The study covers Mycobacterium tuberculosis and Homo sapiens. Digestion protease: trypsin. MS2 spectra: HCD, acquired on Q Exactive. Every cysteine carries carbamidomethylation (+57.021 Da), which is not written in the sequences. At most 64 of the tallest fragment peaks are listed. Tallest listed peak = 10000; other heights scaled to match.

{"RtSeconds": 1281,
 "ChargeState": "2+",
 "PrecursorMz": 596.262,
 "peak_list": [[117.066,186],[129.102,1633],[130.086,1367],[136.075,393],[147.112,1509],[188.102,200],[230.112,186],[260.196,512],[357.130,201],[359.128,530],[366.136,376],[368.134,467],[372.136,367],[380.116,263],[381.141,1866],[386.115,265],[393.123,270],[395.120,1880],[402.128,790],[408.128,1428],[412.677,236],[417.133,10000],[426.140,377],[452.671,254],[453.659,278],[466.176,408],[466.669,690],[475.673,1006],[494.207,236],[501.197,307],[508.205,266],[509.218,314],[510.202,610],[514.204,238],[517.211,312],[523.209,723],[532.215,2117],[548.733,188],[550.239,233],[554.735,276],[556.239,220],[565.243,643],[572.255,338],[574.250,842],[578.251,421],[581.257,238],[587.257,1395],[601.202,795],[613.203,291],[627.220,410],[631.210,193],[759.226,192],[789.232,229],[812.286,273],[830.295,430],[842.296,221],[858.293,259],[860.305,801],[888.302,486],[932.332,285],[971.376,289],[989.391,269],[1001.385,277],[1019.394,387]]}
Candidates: no peptide assigned
Measured neutral mass: 1190.509 Da